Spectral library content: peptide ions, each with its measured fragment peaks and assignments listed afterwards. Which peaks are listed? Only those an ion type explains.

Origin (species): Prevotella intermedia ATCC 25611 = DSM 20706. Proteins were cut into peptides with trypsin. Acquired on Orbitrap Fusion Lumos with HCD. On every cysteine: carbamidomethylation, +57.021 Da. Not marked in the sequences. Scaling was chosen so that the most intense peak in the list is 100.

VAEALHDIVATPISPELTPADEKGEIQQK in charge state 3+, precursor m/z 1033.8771
129.102 → 5 <y(1)-H2O>
171.112 → 8 <b(2)>
199.107 → 6 <TP internal>
227.102 → 22 <PE internal>
258.145 → 5 <y(2)-NH3>
275.170 → 5 <y(2)>
280.165 → 5 <PIS-H2O internal>
298.175 → 19 <PIS internal>
300.154 → 5 <b(3)>
314.134 → 12 <SPE internal>
340.186 → 13 <PEL internal>
366.179 → 5 <LHD internal>
371.192 → 8 <b(4)>
399.222 → 5 <DIVA internal>
427.219 → 6 <ISPE internal>
441.234 → 8 <PELT internal>
484.276 → 5 <b(5)>
516.314 → 7 <y(4)>
524.271 → 8 <PISPE internal>
541.261 → 8 <PADEK internal>
593.340 → 6 <a(6)>
609.324 → 5 <b(12)^2+>
621.336 → 14 <b(6)>
621.819 → 20 <y(11)^2+>
672.342 → 9 <y(12)^2+>
702.377 → 19 <y(6)>
736.361 → 29 <b(7)>
821.448 → 9 <a(8)>
830.472 → 8 <y(7)>
833.423 → 6 <y(15)-NH3^2+>
841.931 → 19 <y(15)^2+>
849.446 → 45 <b(8)>
885.447 → 7 <y(16)^2+>
948.513 → 42 <b(9)>
959.513 → 15 <y(8)>
990.516 → 8 <y(18)^2+>
1019.550 → 37 <b(10)>
1074.546 → 6 <y(9)>
1102.586 → 40 <b(11)-H2O>
1120.597 → 49 <b(11)>
1145.585 → 6 <y(10)>
1224.614 → 8 <y(11)-H2O>
1225.610 → 8 <y(11)-NH3>
1242.629 → 100 <y(11)>
1330.731 → 16 <b(13)>
1343.674 → 24 <y(12)>
1399.754 → 11 <b(14)-H2O>
1417.769 → 8 <b(14)>
1418.766 → 9 <b(14) M+1>
1456.765 → 10 <y(13)>
1643.854 → 5 <b(16)>
1682.852 → 22 <y(15)>
1769.883 → 8 <y(16)>
Confidence: 99%

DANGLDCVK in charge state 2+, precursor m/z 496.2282
84.080 → 3 <K-NH3 immonium>
86.096 → 6 <L/I immonium>
87.055 → 18 <N immonium>
88.039 → 21 <a(1)>
129.102 → 14 <y(1)-H2O>
130.086 → 8 <y(1)-NH3>
144.076 → 2 <NG-CO internal>
147.112 → 20 <y(1)>
159.076 → 100 <a(2)>
169.060 → 2 <b(2)-H2O>
172.071 → 6 <NG internal>
186.087 → 4 <AN internal>
187.071 → 37 <b(2)>
232.111 → 2 <CV-CO internal>
246.181 → 9 <y(2)>
260.106 → 3 <CV internal>
276.065 → 6 <DC internal>
285.156 → 3 <NGL internal>
301.114 → 4 <b(3)>
358.135 → 7 <b(4)>
389.149 → 2 <LDC internal>
394.191 → 3 <y(7)-H2O^2+>
400.182 → 4 <NGLD internal>
406.212 → 19 <y(3)>
446.170 → 2 <GLDC internal>
503.228 → 2 <y(4)-H2O>
521.238 → 54 <y(4)>
634.322 → 15 <y(5)>
691.343 → 55 <y(6)>
788.359 → 31 <y(7)-NH3>
805.385 → 39 <y(7)>
859.395 → 2 <y(8)-NH3>
Confidence: 99%

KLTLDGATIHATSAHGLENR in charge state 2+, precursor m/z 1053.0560
175.118 → 13 <y(1)>
289.161 → 15 <y(2)>
571.346 → 17 <b(5)>
588.310 → 19 <y(5)>
725.373 → 20 <y(6)>
767.888 → 20 <y(15)^2+>
800.458 → 18 <b(8)>
895.530 → 13 <b(9)-H2O>
932.472 → 26 <y(18)^2+>
984.490 → 30 <y(9)>
989.011 → 14 <y(19)^2+>
1044.054 → 44 <prec-H2O^2+>
1050.604 → 15 <b(10)>
1055.528 → 47 <y(10)>
1192.587 → 100 <y(11)>
1305.666 → 18 <y(12)>
1380.762 → 13 <b(14)>
1406.729 → 18 <y(13)>
1534.781 → 37 <y(15)>
1649.796 → 21 <y(16)>
Confidence: 99%

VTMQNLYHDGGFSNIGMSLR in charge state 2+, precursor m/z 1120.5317
110.071 → 15 <H immonium>
136.075 → 12 <Y immonium>
175.119 → 20 <y(1)>
201.123 → 12 <b(2)>
243.108 → 12 <QN internal>
374.148 → 13 <MQN internal>
563.296 → 27 <y(5)>
695.831 → 22 <y(13)^2+>
777.367 → 11 <y(14)^2+>
877.450 → 11 <y(8)>
1020.473 → 13 <y(18)^2+>
1111.530 → 10 <prec-H2O^2+>
1112.021 → 15 <prec-NH3^2+>
1138.564 → 100 <y(11)>
1216.523 → 25 <b(11)>
1253.588 → 74 <y(12)>
1390.650 → 99 <y(13)>
1553.710 → 52 <y(14)>
1666.790 → 17 <y(15)>
1780.831 → 16 <y(16)>
Confidence: 99%